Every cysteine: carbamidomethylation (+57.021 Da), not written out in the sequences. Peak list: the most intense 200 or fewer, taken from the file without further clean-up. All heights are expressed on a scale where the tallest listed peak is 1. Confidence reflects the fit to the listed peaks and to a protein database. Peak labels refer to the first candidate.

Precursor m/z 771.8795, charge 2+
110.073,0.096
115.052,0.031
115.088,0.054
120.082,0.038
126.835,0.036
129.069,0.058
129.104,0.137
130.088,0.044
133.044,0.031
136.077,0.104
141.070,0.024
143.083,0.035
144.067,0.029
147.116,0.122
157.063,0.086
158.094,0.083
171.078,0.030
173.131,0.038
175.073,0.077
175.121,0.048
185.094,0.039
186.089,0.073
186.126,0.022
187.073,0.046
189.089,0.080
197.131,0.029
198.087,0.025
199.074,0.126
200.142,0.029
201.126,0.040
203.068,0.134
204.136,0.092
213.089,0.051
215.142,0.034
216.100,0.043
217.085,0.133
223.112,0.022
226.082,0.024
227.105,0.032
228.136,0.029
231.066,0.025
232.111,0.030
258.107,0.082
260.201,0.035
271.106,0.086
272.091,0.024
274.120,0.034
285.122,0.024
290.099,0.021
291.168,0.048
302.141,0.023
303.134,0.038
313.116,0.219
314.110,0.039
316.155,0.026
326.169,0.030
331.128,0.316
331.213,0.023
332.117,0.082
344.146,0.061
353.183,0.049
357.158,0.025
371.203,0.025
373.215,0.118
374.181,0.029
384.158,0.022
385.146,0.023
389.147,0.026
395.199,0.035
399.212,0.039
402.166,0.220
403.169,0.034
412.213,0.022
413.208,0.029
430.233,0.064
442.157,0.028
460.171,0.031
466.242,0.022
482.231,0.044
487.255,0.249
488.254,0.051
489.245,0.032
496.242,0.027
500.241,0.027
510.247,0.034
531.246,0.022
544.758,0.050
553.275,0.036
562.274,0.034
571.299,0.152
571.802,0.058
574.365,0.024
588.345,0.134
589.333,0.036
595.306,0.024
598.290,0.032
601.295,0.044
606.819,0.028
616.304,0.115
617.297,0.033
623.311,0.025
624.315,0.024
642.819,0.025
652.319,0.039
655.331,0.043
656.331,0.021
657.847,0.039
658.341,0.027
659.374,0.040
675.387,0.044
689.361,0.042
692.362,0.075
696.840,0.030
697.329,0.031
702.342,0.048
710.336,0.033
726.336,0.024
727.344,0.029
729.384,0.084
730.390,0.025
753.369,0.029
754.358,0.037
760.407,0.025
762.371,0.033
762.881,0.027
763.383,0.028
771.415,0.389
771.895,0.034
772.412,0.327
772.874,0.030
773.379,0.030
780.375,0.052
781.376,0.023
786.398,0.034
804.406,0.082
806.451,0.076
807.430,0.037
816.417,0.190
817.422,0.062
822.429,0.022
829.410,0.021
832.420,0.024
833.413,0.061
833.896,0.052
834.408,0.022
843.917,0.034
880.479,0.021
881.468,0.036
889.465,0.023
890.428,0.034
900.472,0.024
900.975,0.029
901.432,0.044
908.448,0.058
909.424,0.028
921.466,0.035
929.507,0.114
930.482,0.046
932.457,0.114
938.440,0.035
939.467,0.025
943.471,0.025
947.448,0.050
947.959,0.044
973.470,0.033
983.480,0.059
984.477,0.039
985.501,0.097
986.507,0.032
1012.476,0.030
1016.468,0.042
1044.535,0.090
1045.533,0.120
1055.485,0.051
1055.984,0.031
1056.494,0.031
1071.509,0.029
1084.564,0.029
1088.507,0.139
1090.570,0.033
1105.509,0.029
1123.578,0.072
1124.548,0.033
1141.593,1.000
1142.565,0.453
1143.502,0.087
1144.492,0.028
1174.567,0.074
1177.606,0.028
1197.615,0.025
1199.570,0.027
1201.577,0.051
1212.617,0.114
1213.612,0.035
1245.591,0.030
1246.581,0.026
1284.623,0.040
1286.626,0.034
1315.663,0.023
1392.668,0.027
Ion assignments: 129.10 y1-H2O, 130.09 y1-NH3, 147.12 y1, 158.09 NA-CO internal, 173.13 LS-CO internal, 185.09 PD-CO internal, 186.09 NA internal, 186.13 y2-H2O, 187.07 EG internal, 189.09 a2, 199.07 b2-H2O, 201.13 LS internal, 204.14 y2, 213.09 PD internal, 216.10 TN internal, 217.09 b2, 227.11 PE internal, 303.13 a3, 313.12 b3-H2O, 316.16 y3-NH3, 331.13 b3, 384.16 b4-H2O, 385.15 b4-NH3, 402.17 b4, 403.17 b4 isotope, 413.21 y4-NH3, 430.23 y4, 487.26 y5, 488.25 y5 isotope, 571.30 y11++, 571.80 y11++ isotope, 598.29 y6-H2O, 606.82 y12++, 616.30 y6, 655.33 y13-NH3++, 727.34 b7, 729.38 y7, 730.39 y7 isotope, 816.42 y8, 817.42 y8 isotope, 909.42 b9-H2O, 929.51 y9, 1044.54 y10, 1123.58 y11-H2O, 1124.55 y11-NH3, 1141.59 y11, 1212.62 y12, 1213.61 y12 isotope
Best candidate: DTNAPDLSLEGPEGK [confident, 99%]
Mods: none
Monoisotopic mass: 1541.7209 Da
Error: +15.2 ppm
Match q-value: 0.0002
Protein match: Neuroblast differentiation-associated protein AHNAK (AHNAK, Q09666)
Organism: Homo sapiens

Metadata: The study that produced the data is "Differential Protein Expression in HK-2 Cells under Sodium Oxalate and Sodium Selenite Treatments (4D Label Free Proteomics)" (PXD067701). The sample was taken from Homo sapiens. Conditions of this sample: strain: HK-2; material: cells; treatment: sodium oxalate. Digested with trypsin. Instrument used: Q Exactive. Fragmentation used: HCD.